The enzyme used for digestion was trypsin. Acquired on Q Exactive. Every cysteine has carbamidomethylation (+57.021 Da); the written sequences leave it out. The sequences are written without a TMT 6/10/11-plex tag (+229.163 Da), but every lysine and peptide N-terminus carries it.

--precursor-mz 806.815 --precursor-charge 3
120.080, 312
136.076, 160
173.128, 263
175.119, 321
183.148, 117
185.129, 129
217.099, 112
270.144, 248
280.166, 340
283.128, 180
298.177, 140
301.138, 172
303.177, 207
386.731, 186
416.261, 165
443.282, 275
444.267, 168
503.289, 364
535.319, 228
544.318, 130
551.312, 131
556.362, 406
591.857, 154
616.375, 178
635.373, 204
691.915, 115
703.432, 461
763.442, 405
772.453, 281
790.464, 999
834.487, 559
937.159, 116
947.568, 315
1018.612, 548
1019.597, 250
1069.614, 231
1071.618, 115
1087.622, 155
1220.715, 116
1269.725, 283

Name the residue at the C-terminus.
R, that is, arginine.

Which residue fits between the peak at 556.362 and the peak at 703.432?
For a gap of 147.070, the match is phenylalanine (F), with residue mass 147.068.

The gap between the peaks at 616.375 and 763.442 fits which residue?
Spacing 147.067 -> phenylalanine (F), residue mass 147.068.

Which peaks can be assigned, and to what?
175.119: y1
303.177: y3
416.261: y4
503.289: y5
616.375: y6
763.442: y7
834.487: y8
947.568: y9
1018.612: y10
443.282: b2
556.362: b3
703.432: b4
790.464: b5
1087.622: b8
772.453: b5-H2O
1069.614: b8-H2O
1269.725: b10-H2O
185.129: internal IA
280.166: internal SPL-H2O
298.177: internal SPL
120.080: imm. F

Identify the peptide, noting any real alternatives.
* NVIFSPLSISIALAFLSLGAR (99%)